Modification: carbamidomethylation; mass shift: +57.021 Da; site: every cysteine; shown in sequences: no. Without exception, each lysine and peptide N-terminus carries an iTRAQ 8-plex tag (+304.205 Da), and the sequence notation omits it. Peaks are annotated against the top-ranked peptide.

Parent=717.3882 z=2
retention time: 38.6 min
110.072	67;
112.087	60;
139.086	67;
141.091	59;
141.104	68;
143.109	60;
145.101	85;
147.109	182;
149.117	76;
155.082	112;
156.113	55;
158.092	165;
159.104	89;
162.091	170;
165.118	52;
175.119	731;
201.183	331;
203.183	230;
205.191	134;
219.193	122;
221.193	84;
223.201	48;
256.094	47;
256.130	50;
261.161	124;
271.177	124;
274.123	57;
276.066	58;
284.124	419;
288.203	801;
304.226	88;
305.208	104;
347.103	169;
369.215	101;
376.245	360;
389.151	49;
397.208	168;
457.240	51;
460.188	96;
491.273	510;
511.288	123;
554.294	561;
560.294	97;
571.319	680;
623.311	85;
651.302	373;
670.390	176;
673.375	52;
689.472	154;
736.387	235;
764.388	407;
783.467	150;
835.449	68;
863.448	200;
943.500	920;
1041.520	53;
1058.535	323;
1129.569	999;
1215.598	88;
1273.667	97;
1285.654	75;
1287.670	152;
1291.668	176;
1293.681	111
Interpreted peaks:
112.087 → Imm-R-NH3
155.082 → PG internal
158.092 → y1-NH3
175.119 → y1
271.177 → y2-NH3
274.123 → CL internal
276.066 → DC internal
284.124 → PGE internal
288.203 → y2
376.245 → b1
397.208 → PGEI internal
457.240 → y4-NH3
491.273 → b2
554.294 → y5-NH3
571.319 → y5
623.311 → a3
651.302 → b3
670.390 → y6
764.388 → b4
783.467 → y7
863.448 → b5
943.500 → y8
1041.520 → y9-NH3
1058.535 → y9
Best hit: ADCLVPGEIR, probability 99%
Formula: C54[13C]7H104N17[15N]O19S
Mass error: -2.3 ppm
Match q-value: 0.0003
From protein: Septin 5 (SEPTIN5, A0A452DK21)
Location: 192-201
Species: Capra hircus
Stretches of unproven order: P6-E8

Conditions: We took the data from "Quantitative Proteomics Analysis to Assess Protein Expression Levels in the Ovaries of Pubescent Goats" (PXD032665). Taxonomy: Capra hircus. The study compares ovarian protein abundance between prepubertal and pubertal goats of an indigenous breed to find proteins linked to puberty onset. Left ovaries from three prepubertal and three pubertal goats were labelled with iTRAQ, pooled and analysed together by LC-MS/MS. Sample details: strain: Anhui white goat; material: ovary; itraq mix: prepubertal and pubertal ovaries. Protease used: trypsin. Tandem mass spectra were obtained on Q Exactive HF.